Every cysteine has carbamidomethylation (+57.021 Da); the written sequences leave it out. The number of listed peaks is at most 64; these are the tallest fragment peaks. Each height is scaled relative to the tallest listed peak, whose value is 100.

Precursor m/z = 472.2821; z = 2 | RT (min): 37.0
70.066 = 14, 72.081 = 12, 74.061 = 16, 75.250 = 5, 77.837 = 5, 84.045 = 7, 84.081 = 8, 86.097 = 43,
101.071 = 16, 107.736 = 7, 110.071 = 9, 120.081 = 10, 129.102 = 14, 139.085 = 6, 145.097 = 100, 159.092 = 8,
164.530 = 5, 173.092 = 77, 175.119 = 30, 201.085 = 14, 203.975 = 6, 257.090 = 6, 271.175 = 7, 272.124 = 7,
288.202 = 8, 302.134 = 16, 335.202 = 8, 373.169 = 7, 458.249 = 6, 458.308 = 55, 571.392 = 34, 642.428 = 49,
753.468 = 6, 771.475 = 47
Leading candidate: TAEAIGIIR
Reliability: near certain
Formula: C41H74N12O13; Monoisotopic mass: 942.5498 Da; Bonds covered: 6 of 8; Source protein: Hypervirulence associated protein TUDOR domain-containing protein (ASPBRDRAFT_391020, A0A1L9UWG1)
Interpreted peaks: 74.061 [a1]; 84.045 [imm. E-H2O]; 86.097 [imm. L/I]; 145.097 [a2]; 173.092 [b2]; 175.119 [y1]; 201.085 [internal AE]; 271.175 [y2-NH3]; 272.124 [internal AEA]; 288.202 [y2]; 302.134 [b3]; 373.169 [b4]; 458.308 [y4]; 571.392 [y5]; 642.428 [y6]; 771.475 [y7]

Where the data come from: Biological source: Aspergillus brasiliensis CBS 101740. Sample conditions: strain: CBS 101740; material: conidia; treatment: pulsed light; dose: 1.24 J/cm2. The proteins had been digested by trypsin. The mass spectrometer used for acquisition was Q Exactive HF.